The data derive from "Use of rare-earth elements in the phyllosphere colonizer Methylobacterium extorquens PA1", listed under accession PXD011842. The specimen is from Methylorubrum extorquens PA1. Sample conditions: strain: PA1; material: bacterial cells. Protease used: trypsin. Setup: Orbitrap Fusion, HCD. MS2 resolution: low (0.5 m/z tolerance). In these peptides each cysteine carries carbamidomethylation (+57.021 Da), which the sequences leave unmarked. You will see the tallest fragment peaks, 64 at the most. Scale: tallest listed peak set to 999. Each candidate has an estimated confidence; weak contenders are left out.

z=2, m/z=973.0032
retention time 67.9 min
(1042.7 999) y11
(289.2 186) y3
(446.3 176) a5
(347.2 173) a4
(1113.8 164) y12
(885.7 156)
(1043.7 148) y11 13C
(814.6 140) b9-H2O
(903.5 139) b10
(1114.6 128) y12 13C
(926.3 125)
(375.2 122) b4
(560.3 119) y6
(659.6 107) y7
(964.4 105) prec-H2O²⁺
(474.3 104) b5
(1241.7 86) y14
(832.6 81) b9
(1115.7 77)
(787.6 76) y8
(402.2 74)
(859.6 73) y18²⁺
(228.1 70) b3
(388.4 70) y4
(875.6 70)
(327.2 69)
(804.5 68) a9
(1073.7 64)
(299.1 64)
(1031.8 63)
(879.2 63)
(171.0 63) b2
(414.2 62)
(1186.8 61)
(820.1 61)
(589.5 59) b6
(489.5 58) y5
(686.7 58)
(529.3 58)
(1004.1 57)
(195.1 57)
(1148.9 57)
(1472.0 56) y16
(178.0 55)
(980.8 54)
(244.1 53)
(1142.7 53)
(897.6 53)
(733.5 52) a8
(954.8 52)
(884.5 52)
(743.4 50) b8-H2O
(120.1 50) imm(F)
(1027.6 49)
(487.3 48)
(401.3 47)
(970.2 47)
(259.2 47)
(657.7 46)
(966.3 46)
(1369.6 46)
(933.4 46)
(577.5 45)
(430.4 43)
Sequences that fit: {"GLGFVDDGAAPGTQVATVAAK": 0.99}
Modifications: none
Calculated mass: 1943.9953 Da
Error: -1.8 ppm
Matched intensity: 63%
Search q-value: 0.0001